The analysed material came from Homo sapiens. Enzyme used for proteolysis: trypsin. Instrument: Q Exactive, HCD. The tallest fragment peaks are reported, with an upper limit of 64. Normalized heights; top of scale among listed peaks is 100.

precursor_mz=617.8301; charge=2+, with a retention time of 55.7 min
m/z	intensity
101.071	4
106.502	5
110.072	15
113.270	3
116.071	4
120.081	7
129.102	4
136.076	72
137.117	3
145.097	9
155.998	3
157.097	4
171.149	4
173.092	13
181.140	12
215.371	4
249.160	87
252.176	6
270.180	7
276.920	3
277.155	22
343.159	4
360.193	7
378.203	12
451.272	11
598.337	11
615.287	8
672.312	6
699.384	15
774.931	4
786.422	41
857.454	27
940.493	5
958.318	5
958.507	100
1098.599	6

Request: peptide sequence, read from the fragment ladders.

Given a precursor m/z of 617.8301 and a charge of 2+, the neutral mass equals 1233.646 Da.

y ions: C-terminus first, starting mass water plus a proton (19.018):
y1 181.140: +162.122 = R(+6.02)
y2 252.176: +71.036 = A
y4 451.272: +199.096 = a gap consistent with A + Q
y5 598.337: +147.065 = F
y6 699.384: +101.047 = T
y7 786.422: +87.038 = S
y8 857.454: +71.032 = A
y9 958.507: +101.053 = T
Step from the last y ion to MH+: 276.15 = a gap consistent with L/I + Y

In the b series, reading runs from the N-terminus and begins at a proton (1.007):
b2 277.155: +276.148 = a gap consistent with L/I + Y
b3 378.203: +101.048 = T

Together the steps give {276.148}TASTF{199.096}AR(+6), with each open stretch written as its mass.

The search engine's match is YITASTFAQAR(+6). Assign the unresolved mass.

YI accounts for the 276.148 gap (calc. 276.147).
AQ accounts for the 199.096 gap (calc. 199.096).
Whole peptide: calculated 1233.645 Da, measured 1233.646.

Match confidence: almost certain
Peak identities: y(1) 181.140, y(2) 252.176, y(4) 451.272, y(5) 598.337, y(6) 699.384, y(7) 786.422, y(8) 857.454, y(9) 958.507, b(2) 277.155, b(3) 378.203, y(9)-H2O 940.493, b(3)-H2O 360.193, a(2) 249.160, int(TA-CO) 145.097, int(TA) 173.092, Q immonium 101.071, F immonium 120.081, Y immonium 136.076